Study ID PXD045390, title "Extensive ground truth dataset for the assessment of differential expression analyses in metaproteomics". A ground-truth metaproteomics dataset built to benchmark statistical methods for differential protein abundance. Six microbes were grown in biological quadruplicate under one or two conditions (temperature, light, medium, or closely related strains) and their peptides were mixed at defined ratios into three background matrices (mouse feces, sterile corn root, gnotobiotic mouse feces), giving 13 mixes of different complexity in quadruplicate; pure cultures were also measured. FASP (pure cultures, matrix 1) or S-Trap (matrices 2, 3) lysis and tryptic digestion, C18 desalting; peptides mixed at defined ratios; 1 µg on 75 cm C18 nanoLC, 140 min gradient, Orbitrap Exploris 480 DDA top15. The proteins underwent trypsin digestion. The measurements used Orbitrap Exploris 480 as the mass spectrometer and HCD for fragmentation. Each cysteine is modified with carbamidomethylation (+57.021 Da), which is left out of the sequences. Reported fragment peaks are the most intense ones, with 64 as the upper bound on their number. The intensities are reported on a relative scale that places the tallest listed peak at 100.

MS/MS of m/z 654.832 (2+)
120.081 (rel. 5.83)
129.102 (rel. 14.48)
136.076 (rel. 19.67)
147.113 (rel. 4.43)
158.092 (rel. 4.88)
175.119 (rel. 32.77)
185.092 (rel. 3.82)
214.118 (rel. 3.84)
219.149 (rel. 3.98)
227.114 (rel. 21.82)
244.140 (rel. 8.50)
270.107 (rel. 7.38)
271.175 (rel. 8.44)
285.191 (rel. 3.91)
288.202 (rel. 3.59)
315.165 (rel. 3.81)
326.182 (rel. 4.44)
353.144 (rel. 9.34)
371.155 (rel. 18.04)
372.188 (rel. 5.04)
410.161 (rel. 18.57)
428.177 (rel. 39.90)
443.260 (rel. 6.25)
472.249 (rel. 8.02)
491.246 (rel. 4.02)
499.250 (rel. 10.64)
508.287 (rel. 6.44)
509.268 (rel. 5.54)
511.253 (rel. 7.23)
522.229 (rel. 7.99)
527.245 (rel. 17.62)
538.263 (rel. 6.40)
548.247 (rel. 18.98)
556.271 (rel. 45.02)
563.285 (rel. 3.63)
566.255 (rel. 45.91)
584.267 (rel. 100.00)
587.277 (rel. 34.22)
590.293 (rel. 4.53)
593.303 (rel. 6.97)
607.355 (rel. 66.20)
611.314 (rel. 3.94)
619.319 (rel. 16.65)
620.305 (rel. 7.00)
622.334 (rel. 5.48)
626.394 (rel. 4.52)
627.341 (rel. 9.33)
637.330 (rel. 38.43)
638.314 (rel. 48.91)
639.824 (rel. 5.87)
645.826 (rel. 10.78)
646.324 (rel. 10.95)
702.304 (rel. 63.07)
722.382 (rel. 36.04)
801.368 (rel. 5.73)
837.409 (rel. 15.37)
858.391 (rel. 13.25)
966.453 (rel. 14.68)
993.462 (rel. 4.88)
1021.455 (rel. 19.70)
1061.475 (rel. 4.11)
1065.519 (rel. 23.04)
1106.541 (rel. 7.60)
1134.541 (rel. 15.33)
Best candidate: SRVEDDVGYLR [confident]
Mods: none; Elemental formula: C55H89N17O20; Calculated mass: 1307.6470 Da; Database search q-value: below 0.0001; Residues whose order the peaks leave open: none
Identified fragments: 136.076 [Imm-Y], 158.092 [y1-17], 175.119 [y1], 227.114 [b2-17], 244.140 [b2], 271.175 [y2-17], 288.202 [y2], 326.182 [b3-17], 472.249 [b4], 508.287 [y4], 587.277 [b5], 607.355 [y5], 611.314 [y10^2], 645.826 [prec-18^2], 646.324 [prec-18^2 M+1], 702.304 [b6], 722.382 [y6], 801.368 [b7], 837.409 [y7], 858.391 [b8], 966.453 [y8], 993.462 [a9], 1021.455 [b9], 1065.519 [y9], 1106.541 [a10], 1134.541 [b10]